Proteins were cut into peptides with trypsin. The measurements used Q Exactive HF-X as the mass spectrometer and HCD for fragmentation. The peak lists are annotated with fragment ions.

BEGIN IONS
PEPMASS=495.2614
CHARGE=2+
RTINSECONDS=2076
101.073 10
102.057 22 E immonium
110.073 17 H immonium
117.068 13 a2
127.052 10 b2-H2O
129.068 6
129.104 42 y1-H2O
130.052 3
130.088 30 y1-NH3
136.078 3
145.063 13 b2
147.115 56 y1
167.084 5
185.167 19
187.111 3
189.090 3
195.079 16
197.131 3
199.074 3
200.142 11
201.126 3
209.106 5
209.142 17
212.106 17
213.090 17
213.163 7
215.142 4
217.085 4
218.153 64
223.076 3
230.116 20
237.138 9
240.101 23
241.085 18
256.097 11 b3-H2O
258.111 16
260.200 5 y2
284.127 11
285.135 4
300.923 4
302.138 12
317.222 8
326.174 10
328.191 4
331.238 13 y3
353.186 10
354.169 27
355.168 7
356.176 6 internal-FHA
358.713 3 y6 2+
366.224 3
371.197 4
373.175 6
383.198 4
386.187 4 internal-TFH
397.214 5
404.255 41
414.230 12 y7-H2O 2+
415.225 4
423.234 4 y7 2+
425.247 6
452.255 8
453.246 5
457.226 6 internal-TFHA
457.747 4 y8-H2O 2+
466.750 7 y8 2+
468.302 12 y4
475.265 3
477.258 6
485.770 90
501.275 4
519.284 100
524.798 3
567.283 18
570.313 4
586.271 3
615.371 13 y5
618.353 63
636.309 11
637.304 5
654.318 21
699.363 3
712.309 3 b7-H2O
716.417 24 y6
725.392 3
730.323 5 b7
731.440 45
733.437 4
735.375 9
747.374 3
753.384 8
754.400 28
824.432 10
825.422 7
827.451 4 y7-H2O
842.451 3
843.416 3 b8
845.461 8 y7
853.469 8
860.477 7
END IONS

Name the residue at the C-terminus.
K, lysine.

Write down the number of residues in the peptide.
It contains 9 residues.

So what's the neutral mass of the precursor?
In daltons, 988.508, from (m/z − 1.00728) × 2.

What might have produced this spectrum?
GSETFHALK
Reliability: 99%

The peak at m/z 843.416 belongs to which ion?
m/z 843.416 is assigned as b8, that is, the first 8 residues (GSETFHAL), charge 1+.